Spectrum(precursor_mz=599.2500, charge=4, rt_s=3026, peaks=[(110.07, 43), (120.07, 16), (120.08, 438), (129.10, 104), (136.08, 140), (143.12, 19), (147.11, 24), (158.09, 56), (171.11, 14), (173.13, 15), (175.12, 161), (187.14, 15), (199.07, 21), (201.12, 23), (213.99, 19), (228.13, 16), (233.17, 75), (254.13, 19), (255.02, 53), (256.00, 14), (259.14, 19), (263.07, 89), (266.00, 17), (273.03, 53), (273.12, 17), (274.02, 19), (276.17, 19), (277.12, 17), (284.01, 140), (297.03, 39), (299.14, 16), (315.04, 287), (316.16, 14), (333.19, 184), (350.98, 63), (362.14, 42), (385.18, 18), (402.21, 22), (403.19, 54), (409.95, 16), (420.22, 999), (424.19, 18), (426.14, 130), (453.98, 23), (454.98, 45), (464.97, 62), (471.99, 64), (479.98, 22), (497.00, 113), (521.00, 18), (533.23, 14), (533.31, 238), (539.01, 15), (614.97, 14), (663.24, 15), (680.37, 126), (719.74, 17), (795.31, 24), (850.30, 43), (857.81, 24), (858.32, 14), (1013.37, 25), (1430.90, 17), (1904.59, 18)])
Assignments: 175.12 -> y(1), 276.17 -> y(2), 333.19 -> y(3), 420.22 -> y(4), 533.31 -> y(5), 680.37 -> y(6), 263.07 -> b(2), 426.14 -> b(3), 857.81 -> b(13)^2, 158.09 -> y(1)-17, 259.14 -> y(2)-17, 316.16 -> y(3)-17, 402.21 -> y(4)-18, 403.19 -> y(4)-17, 199.07 -> b(2)-64, 362.14 -> b(3)-64, 173.13 -> int IS-28, 201.12 -> int IS, 277.12 -> int FE, 424.19 -> int FEF, 110.07 -> imm. H, 120.08 -> imm. F, 136.08 -> imm. Y
Matches:
* M(+15.99)DYYDSEHHEDFEFISGTR 0.99
PTMs: oxidation on M1 | Molecular formula: C104H140N26O38S | Calculated monoisotopic mass: 2392.9543 Da | Mass error: +6.9 ppm | Explained intensity: 64% | From protein: Bifunctional 3'-phosphoadenosine 5'-phosphosulfate synthase 1 (PAPSS1, O43252) | Measured neutral mass: 2392.971 Da | Order not shown by the fragments: M1-D2, Y4-E13

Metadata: Sample: Homo sapiens. The protease used was trypsin. Fragmented by HCD.